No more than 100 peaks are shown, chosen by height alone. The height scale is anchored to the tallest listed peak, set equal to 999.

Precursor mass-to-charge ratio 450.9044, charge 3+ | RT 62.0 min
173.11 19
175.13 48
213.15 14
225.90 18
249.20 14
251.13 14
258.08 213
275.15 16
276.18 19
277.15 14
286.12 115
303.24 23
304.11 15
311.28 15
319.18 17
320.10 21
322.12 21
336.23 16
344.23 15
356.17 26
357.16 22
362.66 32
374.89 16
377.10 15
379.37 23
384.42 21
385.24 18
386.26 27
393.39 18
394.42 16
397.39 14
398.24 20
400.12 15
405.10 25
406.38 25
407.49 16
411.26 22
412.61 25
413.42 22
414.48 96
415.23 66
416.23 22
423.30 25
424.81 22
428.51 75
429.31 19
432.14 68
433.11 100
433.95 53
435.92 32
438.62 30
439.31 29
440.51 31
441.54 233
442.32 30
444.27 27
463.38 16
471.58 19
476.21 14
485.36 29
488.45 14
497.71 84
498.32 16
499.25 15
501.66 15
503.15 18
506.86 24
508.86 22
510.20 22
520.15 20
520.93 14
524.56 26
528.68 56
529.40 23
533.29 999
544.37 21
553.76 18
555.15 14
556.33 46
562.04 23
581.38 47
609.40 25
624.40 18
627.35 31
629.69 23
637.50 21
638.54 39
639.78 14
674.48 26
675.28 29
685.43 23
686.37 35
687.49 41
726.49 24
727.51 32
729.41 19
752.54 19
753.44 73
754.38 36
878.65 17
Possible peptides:
1) [Carbamidomethyl]-DIAMHVAAVNPR, 80%
2) D[Carbamidomethyl]IAMHVAAVNPR, 5%
Measured neutral mass: 1349.691 Da
Labelled peaks (first sequence): 175.13 is y1; 258.08 is a2; 286.12 is b2; 386.26 is y3; 485.36 is y4; 497.71 is y9++; 533.29 is y10++; 556.33 is y5; 627.35 is y6; 726.49 is y7

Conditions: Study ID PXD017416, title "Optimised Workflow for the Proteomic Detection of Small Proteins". The sample was taken from Bacillus subtilis subsp. subtilis str. 168. Conditions of this sample: strain: 168 trp+; material: cells; extract: trypsin digest; method: LTQ Orbitrap Elite, CID. Enzymatic digestion was performed using trypsin. MS/MS fragmentation: CID. Fragment masses are of low resolution, good to about 0.5 m/z.